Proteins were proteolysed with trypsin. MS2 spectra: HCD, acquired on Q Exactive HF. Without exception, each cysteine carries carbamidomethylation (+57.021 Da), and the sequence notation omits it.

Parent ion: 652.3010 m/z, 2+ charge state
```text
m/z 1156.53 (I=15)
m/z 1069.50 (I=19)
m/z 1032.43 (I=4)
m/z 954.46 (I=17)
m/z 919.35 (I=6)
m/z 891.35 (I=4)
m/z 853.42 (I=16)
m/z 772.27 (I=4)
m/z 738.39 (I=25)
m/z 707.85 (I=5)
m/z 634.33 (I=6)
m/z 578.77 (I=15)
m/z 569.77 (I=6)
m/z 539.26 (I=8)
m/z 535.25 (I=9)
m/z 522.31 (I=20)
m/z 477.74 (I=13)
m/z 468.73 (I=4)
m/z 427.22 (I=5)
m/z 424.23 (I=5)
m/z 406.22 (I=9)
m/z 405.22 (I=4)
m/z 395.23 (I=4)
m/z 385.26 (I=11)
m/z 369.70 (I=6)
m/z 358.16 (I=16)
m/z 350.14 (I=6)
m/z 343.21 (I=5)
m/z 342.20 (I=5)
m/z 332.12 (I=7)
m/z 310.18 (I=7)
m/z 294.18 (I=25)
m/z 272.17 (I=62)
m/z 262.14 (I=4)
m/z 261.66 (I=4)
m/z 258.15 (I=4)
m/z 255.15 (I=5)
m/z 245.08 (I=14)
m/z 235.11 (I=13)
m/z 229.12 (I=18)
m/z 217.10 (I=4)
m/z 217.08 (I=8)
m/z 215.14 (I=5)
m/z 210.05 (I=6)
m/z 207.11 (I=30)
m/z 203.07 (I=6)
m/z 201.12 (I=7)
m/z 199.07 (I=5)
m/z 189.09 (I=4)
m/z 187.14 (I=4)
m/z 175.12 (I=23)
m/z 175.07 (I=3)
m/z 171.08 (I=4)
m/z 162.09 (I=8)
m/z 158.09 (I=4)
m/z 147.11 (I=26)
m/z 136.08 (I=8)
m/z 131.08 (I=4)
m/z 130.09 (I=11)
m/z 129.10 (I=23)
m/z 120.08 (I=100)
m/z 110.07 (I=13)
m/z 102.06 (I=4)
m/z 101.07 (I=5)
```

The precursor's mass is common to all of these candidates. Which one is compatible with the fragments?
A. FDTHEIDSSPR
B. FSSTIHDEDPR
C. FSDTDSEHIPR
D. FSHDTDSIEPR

The answer is C, FSDTDSEHIPR.

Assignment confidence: 0.99
Assignments: 102.06 [immonium E] | 110.07 [immonium H] | 120.08 [immonium F] | 158.09 [y1-NH3] | 175.07 [internal SD-CO] | 175.12 [y1] | 203.07 [internal SD] | 207.11 [a2] | 217.10 [b2-H2O] | 235.11 [b2] | 255.15 [y2-NH3] | 272.17 [y2] | 332.12 [b3-H2O] | 350.14 [b3] | 369.70 [y6^2+] | 385.26 [y3] | 427.22 [y7^2+] | 468.73 [y8-H2O^2+] | 477.74 [y8^2+] | 522.31 [y4] | 535.25 [y9^2+] | 569.77 [y10-H2O^2+] | 578.77 [y10^2+] | 634.33 [y5-NH3] | 738.39 [y6] | 853.42 [y7] | 891.35 [a8] | 919.35 [b8] | 954.46 [y8] | 1032.43 [b9] | 1069.50 [y9] | 1156.53 [y10]